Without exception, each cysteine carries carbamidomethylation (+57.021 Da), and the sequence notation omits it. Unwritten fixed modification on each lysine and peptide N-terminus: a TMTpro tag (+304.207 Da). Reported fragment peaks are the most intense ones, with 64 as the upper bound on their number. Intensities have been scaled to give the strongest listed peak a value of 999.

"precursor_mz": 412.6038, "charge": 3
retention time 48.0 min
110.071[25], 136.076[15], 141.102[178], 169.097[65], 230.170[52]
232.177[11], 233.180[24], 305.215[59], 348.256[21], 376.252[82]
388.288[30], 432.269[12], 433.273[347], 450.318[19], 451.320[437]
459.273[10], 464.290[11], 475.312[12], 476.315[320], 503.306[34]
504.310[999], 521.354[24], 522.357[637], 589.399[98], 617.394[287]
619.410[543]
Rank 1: AGALPAK
Confidence in the match: 99%
Mods: only the fixed ones | Molecular formula: C44[13C]14H100N10[15N]4O14 | Precursor mass error: +0.1 ppm | Explained intensity: 94% | Bonds covered: 6 of 6 | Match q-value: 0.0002 | Precursor neutral mass: 1234.790 Da
Ions assigned: 141.102 (PA-CO internal) | 169.097 (PA internal) | 305.215 (tag ion) | 348.256 (a(1)) | 376.252 (b(1)) | 433.273 (b(2)) | 451.320 (y(1)) | 476.315 (a(3)) | 504.310 (b(3)) | 522.357 (y(2)) | 589.399 (a(4)) | 617.394 (b(4)) | 619.410 (y(3))

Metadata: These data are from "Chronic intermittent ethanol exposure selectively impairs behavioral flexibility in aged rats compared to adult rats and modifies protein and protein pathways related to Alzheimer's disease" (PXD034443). The sample analysed here came from Rattus norvegicus. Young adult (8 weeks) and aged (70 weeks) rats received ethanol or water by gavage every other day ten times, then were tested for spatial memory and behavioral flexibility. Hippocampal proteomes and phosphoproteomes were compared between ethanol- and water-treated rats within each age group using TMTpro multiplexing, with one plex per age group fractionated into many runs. Digestion enzyme: trypsin. Spectra from Q Exactive HF.